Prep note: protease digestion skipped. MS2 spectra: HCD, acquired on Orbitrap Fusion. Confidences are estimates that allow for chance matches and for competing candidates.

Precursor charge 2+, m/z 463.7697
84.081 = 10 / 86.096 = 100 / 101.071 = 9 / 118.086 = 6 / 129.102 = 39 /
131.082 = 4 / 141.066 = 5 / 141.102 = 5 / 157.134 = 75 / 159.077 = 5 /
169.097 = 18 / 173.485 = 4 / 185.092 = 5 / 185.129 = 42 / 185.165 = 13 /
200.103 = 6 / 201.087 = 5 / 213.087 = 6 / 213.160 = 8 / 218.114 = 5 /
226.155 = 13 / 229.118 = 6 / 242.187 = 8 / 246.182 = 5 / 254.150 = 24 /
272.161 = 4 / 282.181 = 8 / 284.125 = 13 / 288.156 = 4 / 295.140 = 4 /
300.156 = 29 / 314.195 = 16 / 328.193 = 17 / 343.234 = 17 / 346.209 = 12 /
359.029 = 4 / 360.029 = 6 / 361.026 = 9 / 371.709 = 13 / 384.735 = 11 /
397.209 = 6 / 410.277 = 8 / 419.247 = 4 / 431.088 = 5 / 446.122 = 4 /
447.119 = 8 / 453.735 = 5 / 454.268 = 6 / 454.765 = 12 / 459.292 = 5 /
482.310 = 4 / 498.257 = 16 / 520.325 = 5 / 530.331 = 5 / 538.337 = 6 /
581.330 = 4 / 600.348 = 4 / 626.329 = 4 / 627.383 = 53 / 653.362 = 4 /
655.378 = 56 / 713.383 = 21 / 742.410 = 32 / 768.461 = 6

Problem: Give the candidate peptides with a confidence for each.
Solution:
1. ALDPALKQA (0.99)

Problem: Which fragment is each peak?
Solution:
86.096 → imm(L/I)
157.134 → a2
627.383 → y6
185.129 → b2
742.410 → y7
300.156 → b3
169.097 → internal PA
314.195 → y6++
371.709 → y7++
284.125 → internal DPA
454.765 → parent-H2O++
346.209 → y3
84.081 → imm(K-NH3)
101.071 → imm(Q)
242.187 → internal LK
410.277 → internal PALK
282.181 → internal PAL
200.103 → y2-H2O
397.209 → b4
213.087 → internal DP
229.118 → internal LD
538.337 → internal PALKQ
218.114 → y2
185.092 → internal DP-CO
201.087 → y2-NH3
141.102 → internal PA-CO
530.331 → y5
459.292 → y4
419.247 → b8++
272.161 → a3
581.330 → b6

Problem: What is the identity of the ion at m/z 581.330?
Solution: mz=581.330; ion=b6; description=the first 6 residues (ALDPAL), charge 1+